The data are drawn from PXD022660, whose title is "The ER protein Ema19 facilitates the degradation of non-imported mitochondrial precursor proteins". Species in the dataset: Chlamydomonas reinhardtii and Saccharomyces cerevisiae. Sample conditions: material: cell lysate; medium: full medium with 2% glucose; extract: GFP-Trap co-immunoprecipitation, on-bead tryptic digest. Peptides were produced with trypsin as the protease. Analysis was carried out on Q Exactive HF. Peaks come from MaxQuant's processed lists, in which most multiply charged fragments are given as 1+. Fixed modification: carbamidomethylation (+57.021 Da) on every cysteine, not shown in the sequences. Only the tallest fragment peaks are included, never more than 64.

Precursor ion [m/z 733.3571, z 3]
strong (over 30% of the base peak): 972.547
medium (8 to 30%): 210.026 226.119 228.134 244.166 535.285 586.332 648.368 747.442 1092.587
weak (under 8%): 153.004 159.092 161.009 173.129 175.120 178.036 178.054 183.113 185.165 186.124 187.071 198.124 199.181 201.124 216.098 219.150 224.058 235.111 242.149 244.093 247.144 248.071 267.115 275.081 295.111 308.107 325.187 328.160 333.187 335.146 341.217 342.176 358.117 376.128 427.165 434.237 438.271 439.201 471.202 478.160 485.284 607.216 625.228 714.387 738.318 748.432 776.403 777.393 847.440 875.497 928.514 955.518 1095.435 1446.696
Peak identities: 175.12 is y1, 198.12 is internal PQ-CO, 216.10 is internal NT, 226.12 is internal PQ, 228.13 is internal QV, 248.07 is b2, 275.08 is internal CN, 325.19 is internal PQV, 333.19 is y3, 341.22 is internal QVI, 358.12 is internal CNT-H2O, 376.13 is internal CNT, 434.24 is y4, 438.27 is internal LPQV, 478.16 is b4, 535.29 is y5, 607.22 is b5-H2O, 625.23 is b5, 648.37 is y6, 738.32 is b6, 747.44 is y7, 875.50 is y8, 955.52 is y9-NH3, 972.55 is y9, 1095.44 is b9-H2O
Match: SCTEFICNTLPQVITTSAR - 0.99
PTMs: only the fixed ones
Chemical formula: C92H152N26O32S2
Calculated monoisotopic mass: 2197.0507 Da
Cleavages seen: 12 of 18
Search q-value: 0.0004
Neutral mass: 2197.049 Da
Order not shown by the fragments: S1-C2, T3-E4, C7-L10, S17-A18